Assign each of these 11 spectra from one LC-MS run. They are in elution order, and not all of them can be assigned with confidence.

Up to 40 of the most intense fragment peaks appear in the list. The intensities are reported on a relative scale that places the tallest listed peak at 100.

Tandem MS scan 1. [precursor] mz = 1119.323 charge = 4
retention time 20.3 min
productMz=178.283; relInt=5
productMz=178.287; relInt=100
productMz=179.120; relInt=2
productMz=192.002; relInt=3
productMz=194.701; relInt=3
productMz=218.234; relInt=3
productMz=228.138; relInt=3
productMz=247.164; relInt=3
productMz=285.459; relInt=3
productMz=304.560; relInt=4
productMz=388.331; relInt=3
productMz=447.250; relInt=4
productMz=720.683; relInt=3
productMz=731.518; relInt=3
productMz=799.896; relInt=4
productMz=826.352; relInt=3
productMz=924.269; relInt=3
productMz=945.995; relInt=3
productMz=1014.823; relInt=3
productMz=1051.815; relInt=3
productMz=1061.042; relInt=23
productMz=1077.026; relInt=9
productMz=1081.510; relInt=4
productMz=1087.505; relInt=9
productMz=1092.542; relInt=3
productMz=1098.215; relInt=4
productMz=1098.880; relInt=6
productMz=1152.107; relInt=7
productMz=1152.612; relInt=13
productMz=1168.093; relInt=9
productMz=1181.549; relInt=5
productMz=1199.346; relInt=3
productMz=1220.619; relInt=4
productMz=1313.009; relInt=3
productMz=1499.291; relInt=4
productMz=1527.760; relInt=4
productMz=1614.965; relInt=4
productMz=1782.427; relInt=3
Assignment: unassigned

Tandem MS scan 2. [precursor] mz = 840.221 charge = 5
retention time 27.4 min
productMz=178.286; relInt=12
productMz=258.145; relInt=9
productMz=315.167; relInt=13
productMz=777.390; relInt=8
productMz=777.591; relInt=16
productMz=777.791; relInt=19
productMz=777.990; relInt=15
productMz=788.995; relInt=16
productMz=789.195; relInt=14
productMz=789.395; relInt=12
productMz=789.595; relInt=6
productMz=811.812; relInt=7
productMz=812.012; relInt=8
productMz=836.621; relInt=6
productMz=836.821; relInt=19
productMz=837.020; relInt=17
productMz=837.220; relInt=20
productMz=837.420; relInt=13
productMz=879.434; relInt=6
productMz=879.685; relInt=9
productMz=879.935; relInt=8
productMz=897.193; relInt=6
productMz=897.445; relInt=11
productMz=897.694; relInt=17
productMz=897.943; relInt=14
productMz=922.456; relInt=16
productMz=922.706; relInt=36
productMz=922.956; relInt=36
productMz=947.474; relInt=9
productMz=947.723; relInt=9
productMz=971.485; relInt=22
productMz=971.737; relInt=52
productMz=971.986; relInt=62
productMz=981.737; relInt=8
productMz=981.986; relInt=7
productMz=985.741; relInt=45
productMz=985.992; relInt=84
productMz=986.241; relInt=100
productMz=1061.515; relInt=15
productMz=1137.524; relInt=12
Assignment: unidentified

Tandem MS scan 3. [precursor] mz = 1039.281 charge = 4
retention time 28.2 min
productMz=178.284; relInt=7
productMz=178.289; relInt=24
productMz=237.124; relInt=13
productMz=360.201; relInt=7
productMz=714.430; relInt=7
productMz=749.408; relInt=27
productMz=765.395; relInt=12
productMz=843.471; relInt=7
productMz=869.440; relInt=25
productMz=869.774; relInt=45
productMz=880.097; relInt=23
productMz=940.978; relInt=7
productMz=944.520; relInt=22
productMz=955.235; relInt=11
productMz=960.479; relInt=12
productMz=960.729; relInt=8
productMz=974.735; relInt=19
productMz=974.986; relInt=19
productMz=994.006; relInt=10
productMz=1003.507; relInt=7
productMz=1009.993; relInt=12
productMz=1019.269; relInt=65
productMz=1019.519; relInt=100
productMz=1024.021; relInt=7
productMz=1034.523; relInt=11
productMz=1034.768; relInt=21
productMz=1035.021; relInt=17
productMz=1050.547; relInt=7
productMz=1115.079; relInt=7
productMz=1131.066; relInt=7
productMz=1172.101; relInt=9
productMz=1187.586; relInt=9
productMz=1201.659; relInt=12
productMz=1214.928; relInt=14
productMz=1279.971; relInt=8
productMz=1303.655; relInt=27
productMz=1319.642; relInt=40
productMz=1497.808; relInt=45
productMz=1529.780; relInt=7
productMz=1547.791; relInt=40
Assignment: not identified

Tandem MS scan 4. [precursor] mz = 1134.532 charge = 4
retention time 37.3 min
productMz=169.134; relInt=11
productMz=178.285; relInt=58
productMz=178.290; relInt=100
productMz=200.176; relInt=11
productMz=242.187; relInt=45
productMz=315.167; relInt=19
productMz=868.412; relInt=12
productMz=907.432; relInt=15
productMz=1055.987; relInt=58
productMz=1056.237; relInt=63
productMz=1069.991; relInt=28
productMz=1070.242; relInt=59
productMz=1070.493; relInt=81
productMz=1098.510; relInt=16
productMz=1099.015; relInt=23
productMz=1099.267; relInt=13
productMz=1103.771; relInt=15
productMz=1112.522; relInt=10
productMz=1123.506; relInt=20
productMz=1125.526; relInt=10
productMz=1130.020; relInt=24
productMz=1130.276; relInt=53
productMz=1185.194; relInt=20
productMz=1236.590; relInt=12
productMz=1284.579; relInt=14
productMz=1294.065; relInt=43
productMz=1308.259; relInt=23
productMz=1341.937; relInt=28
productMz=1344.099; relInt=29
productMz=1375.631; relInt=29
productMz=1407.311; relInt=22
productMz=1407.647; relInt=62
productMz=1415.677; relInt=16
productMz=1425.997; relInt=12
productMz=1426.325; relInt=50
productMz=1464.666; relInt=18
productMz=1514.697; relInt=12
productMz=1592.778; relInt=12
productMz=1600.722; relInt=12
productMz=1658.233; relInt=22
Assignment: no reliable match

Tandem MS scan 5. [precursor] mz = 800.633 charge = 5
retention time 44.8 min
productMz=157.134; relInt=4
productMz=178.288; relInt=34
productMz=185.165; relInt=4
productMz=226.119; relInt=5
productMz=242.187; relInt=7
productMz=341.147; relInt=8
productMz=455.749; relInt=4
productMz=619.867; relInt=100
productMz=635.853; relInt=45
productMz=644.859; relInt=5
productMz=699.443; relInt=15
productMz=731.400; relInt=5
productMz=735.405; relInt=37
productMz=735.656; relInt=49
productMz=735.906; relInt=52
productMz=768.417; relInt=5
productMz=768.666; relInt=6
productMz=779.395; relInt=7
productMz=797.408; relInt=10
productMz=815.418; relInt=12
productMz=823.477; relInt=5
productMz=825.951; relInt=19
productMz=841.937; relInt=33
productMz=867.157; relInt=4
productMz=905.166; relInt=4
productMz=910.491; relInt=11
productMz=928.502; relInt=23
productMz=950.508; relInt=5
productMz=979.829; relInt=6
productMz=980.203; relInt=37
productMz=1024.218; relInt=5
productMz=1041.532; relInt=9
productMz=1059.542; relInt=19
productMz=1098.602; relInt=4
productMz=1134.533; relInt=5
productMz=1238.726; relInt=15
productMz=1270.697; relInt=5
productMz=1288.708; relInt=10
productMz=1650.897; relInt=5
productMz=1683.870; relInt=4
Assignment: not identified

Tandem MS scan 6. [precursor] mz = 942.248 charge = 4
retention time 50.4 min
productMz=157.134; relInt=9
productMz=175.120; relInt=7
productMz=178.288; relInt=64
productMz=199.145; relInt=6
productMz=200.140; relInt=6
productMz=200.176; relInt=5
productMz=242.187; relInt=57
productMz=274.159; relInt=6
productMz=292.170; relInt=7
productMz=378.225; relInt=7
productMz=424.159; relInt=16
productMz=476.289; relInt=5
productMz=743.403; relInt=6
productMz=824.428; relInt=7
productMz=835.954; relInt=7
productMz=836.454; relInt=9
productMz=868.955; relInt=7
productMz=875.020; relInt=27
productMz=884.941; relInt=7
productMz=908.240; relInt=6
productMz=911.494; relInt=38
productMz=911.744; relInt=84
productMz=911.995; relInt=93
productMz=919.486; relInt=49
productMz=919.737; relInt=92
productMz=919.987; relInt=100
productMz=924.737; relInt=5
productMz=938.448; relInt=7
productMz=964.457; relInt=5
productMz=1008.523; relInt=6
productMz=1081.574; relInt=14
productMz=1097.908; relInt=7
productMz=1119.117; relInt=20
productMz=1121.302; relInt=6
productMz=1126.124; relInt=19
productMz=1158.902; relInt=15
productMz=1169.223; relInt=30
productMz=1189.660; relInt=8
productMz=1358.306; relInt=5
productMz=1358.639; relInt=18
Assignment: no peptide assigned

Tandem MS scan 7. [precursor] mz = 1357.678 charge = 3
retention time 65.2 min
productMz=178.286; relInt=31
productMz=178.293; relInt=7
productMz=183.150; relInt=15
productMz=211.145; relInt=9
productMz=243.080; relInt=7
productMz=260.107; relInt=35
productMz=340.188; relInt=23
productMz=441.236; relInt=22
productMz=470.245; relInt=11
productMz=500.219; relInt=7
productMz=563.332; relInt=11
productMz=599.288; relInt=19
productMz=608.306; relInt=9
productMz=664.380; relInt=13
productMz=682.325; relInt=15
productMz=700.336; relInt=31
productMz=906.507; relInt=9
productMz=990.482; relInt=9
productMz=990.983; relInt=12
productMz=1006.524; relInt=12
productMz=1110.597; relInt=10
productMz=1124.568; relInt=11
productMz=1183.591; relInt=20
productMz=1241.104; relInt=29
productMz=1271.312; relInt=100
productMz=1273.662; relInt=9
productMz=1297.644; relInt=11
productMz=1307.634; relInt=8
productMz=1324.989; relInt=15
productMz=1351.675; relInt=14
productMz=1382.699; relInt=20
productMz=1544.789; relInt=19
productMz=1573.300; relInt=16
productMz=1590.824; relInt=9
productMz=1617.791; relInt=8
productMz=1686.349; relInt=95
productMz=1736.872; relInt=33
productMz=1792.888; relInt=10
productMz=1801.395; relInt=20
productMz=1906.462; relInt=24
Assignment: no peptide assigned

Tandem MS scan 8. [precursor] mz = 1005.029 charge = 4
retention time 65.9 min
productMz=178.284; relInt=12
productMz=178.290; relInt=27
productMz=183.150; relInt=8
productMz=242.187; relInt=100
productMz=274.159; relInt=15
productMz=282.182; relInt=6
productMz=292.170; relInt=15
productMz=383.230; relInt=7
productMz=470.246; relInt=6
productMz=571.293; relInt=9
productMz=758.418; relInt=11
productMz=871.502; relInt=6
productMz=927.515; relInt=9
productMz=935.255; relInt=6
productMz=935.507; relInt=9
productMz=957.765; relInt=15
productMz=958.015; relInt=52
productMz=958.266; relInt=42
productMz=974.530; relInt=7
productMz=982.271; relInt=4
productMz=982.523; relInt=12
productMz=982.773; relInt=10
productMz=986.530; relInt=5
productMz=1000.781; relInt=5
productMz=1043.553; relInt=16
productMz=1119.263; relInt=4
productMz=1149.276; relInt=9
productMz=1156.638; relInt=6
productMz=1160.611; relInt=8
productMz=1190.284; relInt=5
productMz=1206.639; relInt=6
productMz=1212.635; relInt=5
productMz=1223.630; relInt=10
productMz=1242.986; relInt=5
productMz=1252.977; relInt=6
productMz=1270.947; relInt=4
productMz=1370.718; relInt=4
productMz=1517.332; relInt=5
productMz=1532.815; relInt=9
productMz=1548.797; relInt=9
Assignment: not identified

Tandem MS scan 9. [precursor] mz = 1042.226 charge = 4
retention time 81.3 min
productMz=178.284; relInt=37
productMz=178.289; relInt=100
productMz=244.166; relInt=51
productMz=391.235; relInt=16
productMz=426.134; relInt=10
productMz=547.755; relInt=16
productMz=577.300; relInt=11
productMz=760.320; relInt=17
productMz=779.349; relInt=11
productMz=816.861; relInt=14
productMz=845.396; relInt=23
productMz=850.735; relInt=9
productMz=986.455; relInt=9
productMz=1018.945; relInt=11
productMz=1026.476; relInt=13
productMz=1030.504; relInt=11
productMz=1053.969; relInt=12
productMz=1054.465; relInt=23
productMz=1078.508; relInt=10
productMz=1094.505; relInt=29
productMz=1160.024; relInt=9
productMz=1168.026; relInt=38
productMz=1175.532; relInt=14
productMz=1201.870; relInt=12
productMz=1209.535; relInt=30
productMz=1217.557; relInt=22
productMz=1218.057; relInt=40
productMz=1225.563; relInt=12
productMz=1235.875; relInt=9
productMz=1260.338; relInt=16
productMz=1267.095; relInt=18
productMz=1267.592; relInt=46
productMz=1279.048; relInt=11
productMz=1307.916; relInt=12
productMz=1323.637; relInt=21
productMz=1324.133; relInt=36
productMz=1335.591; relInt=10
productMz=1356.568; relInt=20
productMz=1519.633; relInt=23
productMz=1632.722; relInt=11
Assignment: unidentified

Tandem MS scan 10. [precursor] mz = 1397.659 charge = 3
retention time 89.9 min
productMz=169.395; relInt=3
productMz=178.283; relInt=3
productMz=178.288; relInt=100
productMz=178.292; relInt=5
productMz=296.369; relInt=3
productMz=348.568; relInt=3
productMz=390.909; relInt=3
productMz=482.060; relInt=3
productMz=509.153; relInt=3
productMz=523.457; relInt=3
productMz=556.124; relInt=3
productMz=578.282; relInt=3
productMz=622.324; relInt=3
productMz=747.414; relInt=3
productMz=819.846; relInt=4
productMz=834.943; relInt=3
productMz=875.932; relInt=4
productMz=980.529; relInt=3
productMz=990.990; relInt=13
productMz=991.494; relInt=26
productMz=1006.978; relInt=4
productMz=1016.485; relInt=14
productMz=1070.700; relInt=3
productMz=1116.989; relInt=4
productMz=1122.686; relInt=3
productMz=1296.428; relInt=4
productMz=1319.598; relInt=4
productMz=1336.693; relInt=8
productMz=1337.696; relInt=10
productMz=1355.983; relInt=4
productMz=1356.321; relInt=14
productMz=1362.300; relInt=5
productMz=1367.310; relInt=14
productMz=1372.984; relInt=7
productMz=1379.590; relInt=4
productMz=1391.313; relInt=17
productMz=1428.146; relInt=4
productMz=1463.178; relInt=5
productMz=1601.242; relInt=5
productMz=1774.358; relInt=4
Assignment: none found

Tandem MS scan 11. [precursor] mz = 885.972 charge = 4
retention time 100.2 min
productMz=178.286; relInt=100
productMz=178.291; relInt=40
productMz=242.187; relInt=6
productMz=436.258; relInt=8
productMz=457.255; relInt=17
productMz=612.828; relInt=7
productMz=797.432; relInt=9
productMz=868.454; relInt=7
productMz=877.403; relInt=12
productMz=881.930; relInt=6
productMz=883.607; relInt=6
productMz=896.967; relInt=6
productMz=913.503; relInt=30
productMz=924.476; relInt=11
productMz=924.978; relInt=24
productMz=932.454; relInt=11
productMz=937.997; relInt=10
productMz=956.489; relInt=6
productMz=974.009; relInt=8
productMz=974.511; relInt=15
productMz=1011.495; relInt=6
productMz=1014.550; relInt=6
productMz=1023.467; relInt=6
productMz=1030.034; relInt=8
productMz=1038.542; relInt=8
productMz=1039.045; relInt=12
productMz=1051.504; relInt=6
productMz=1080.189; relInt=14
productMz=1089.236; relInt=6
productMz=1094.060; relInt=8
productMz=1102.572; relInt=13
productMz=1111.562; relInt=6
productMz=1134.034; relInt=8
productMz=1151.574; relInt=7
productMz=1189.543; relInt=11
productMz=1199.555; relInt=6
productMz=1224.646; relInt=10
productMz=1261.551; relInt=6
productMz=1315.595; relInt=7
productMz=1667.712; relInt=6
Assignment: no reliable match

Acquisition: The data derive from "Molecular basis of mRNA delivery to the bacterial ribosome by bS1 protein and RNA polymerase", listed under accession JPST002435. Sample species: Escherichia coli. Conditions of this sample: fraction: peptide SEC fraction 5. Digest: trypsin. Fragmentation: HCD; instrument: Orbitrap Fusion Lumos.